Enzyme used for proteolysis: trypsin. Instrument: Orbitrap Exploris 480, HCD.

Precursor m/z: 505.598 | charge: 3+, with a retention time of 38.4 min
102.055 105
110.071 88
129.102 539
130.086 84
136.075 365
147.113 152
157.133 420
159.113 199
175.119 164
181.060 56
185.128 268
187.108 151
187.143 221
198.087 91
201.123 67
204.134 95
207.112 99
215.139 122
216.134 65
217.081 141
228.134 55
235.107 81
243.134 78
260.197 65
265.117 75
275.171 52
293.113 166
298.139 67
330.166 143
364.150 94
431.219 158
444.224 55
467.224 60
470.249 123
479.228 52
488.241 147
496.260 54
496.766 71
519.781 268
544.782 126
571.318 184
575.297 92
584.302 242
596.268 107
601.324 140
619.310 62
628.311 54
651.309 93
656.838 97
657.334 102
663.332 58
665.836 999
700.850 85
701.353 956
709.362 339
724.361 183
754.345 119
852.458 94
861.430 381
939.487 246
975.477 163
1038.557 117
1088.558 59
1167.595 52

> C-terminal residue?
R (arginine).

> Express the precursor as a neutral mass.
1513.772 Da, the result of (m/z minus 1.00728) times 3.

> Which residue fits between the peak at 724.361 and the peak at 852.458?
Here the gap is 128.097, a match for lysine (K) with its residue mass of 128.095.

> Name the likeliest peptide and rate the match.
{"IAYEVSKKEYER": "99%"}

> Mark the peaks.
Imm-E	102.055
Imm-Y	136.075
a2	157.133
y1	175.119
b2	185.128
int AY-28	207.112
int SK	216.134
int AY	235.107
int YE-28	265.117
int YE	293.113
int AYE	364.150
y10^3+	444.224
y3	467.224
y7^2+	470.249
y8^2+	519.781
y9-18^2+	575.297
y9^2+	584.302
y4	596.268
b6	663.332
y10^2+	665.836
y11^2+	701.353
y5	724.361
y6	852.458
y7	939.487
y8	1038.557
y9	1167.595
Likely co-fragmented peptide: VSELLNPTHNHAGK, charge 3, m/z 506.27; its peaks: y1 147.113, b2 187.108, y2 204.134, y3 275.171, y8 861.430, y9 975.477, y10 1088.558